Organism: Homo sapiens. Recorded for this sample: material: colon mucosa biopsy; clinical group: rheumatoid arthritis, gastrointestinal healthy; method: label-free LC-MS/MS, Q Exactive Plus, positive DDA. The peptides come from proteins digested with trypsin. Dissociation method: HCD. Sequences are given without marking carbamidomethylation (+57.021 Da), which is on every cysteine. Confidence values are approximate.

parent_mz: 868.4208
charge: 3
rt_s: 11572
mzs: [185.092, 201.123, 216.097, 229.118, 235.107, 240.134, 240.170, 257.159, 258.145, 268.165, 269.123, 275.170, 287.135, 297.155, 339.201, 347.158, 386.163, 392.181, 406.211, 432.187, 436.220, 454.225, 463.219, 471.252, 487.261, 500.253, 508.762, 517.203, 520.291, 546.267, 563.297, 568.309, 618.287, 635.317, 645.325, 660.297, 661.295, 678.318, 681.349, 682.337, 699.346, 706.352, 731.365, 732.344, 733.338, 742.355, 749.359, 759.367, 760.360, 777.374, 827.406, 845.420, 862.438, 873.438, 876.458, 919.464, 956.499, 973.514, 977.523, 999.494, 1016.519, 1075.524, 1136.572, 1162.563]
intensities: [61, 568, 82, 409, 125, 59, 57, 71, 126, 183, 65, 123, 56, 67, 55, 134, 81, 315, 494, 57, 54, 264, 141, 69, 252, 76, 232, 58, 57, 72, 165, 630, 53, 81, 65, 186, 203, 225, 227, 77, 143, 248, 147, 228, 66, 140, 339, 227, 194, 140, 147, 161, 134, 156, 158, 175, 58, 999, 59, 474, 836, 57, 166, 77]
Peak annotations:
1016.519	y9+
201.123	a2+
406.211	y3+
999.494	y9-NH3+
229.118	b2+
749.359	y6+
392.181	b3+
454.225	int PGIAD
508.762	y9++
759.367	b7-H2O+
760.360	b7-NH3+
660.297	b6-H2O+
268.165	int PGI
919.464	y8+
563.297	y4+
845.420	y7-NH3+
873.438	b8-NH3+
463.219	b4+
777.374	b7+
862.438	y7+
258.145	y2-NH3+
235.107	int YA
275.170	y2+
216.097	int NT
1162.563	y10-NH3+
500.253	y9-NH3++
546.267	y4-NH3+
257.159	y2-H2O+
269.123	int ANT-H2O
287.135	int ANT
339.201	int PGIA
Possible identities:
1. DLYANTVLSGGTTMYPGIADR(cit)MQK 0.98
Molecular formula: C112H179N29O38S2
Monoisotopic mass: 2602.2407 Da
Share of listed intensity explained: 56%
Observed mass: 2602.241 Da
Order not shown by the fragments: D1-L2, N5-V7, L8-Y15, A19-D20, Q23-K24